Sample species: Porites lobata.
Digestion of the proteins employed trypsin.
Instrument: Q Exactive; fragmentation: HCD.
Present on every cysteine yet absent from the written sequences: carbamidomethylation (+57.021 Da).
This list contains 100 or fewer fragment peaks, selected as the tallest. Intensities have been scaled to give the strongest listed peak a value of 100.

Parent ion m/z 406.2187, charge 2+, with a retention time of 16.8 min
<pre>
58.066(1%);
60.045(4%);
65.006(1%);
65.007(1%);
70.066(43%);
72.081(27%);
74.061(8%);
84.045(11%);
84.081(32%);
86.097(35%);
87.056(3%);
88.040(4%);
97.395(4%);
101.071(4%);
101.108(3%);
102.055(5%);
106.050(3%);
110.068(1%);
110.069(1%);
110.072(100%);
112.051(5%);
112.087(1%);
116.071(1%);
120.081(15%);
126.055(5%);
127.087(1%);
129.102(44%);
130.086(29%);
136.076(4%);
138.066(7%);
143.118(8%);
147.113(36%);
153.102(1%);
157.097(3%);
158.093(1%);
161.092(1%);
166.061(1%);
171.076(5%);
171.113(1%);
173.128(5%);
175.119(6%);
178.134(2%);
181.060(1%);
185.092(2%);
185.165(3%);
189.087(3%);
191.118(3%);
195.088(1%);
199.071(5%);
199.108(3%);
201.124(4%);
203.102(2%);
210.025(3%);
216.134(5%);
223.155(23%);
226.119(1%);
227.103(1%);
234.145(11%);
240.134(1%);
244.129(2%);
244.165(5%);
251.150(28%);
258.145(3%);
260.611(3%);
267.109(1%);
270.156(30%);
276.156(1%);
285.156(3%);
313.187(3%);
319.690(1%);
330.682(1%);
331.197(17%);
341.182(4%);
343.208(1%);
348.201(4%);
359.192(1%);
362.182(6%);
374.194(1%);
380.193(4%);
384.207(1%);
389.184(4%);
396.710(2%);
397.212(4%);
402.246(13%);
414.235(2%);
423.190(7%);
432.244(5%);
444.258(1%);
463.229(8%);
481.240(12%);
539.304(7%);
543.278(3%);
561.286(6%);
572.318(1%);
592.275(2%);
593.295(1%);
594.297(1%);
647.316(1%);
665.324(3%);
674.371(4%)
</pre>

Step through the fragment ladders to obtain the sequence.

For the precursor at m/z 406.2187 in charge state 2+, the neutral mass is 810.423 Da.

y-ion ladder, read starting at the C-terminus, from H2O plus a proton (19.018):
y1 147.113: +128.095 = K
y2 234.145: +87.032 = S
y3 331.197: +97.052 = P
y4 432.244: +101.047 = T
y5 561.286: +129.042 = E
y6 674.371: +113.085 = L/I
End of the y ladder to MH+: 137.06 = H

Series: b; read from: N-terminus; start: a proton (1.007):
b2 251.150: +250.143 = tentatively H + L/I, order unknown
b3 380.193: +129.043 = E
b4 481.240: +101.047 = T
b6 665.324: +184.084 = tentatively P + S, order unknown
From: last b ion; to: whole peptide (MH+ - H2O); difference: 128.10 = K

The matched peptide reads HLETPSK and has a calculated mass of 810.424 Da. The steps do not tell L from I, so the letters chosen there are not shown by the ladders.

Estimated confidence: 99%
Ion assignments:
147.113	y1+
234.145	y2+
331.197	y3+
432.244	y4+
561.286	y5+
674.371	y6+
251.150	b2+
380.193	b3+
481.240	b4+
665.324	b6+
129.102	y1-H2O+
130.086	y1-NH3+
216.134	y2-H2O+
313.187	y3-H2O+
414.235	y4-H2O+
543.278	y5-H2O+
362.182	b3-H2O+
463.229	b4-H2O+
647.316	b6-H2O+
223.155	a2+
397.212	prec-H2O++
157.097	internal PS-CO
171.113	internal TP-CO
185.092	internal PS
199.108	internal TP
60.045	immonium S
70.066	immonium P
74.061	immonium T
84.045	immonium E-H2O
84.081	immonium K-NH3
86.097	immonium L/I
101.108	immonium K
102.055	immonium E
110.072	immonium H